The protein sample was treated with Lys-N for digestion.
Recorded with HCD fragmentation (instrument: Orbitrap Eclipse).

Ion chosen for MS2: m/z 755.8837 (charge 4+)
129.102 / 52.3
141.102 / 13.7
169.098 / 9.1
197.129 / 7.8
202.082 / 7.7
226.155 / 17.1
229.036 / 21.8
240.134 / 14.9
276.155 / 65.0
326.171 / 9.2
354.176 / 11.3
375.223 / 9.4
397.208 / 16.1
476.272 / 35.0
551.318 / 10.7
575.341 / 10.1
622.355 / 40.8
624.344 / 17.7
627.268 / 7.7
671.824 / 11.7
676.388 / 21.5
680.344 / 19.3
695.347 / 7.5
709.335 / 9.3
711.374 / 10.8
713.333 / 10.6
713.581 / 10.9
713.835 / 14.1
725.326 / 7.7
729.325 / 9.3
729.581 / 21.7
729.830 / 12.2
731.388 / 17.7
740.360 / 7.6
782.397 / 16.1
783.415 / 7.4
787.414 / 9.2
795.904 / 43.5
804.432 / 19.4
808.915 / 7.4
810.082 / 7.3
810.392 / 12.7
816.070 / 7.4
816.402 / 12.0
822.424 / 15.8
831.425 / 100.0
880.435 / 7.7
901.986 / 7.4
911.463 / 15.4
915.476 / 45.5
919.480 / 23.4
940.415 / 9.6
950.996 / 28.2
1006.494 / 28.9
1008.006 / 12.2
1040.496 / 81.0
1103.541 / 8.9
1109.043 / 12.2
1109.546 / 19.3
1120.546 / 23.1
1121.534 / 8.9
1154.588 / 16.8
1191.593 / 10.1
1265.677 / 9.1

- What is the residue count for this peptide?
  It has 30 residues.

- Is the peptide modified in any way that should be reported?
  None.

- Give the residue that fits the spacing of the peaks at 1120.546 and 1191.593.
  The spacing of 71.047 matches alanine (A), whose residue mass is 71.037.

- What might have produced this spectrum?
  KAQGPAASAEEPKPVEAPAANSDQTVTVKE (99%)

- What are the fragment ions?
  141.102 internal PA-CO; 169.098 internal PA; 197.129 internal PV; 202.082 internal NS; 226.155 internal PK; 240.134 internal PAA; 276.155 y2; 326.171 internal PVE; 354.176 internal AQGP; 375.223 y3; 397.208 internal PVEA; 476.272 y4; 551.318 internal PKPVE; 575.341 y5; 622.355 internal PKPVEA; 624.344 b7; 671.824 y13-NH3^2+; 676.388 y6; 680.344 y13^2+; 711.374 b8; 731.388 b15^2+; 782.397 b24^3+; 787.414 y7-NH3; 795.904 b16^2+; 804.432 y7; 816.070 b25^3+; 816.402 b25^3+ isotope; 822.424 b17-H2O^2+; 831.425 b17^2+; 911.463 b10; 915.476 b19^2+; 919.480 y8; 950.996 b20^2+; 1006.494 y9; 1008.006 b21^2+; 1040.496 b11; 1103.541 y10-NH3; 1109.043 b23^2+; 1109.546 b23^2+ isotope; 1120.546 y10; 1191.593 y11